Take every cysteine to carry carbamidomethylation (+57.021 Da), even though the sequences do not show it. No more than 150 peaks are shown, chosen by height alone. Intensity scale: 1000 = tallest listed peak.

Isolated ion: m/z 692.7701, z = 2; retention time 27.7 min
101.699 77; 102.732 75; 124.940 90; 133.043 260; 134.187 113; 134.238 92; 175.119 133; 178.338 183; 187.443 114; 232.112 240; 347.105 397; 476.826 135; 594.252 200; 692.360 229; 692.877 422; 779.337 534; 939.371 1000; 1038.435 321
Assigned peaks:
175.119	y1
594.252	y4
779.337	y6
939.371	y7
1038.435	y8
347.105	b3
133.043	imm. C(cam)
What it could be:
1. GECVCGQCVCR: secure
Formula: C50H85N19O19S4; Calculated mass: 1383.5152 Da; Error: +7.5 ppm; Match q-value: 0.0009; Organism: Homo sapiens; Neutral mass: 1383.526 Da; Peptide ends: one end was not made by the enzyme

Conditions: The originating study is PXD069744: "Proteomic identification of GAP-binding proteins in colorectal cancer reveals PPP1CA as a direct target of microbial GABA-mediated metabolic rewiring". The sample was obtained from Homo sapiens. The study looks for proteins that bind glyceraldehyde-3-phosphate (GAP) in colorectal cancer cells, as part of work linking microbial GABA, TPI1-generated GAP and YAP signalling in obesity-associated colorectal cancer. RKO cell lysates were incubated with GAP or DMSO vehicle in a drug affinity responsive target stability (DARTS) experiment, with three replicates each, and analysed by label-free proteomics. The peptides come from proteins digested with trypsin. Fragmentation was carried out by HCD, with Orbitrap Fusion Lumos as the instrument.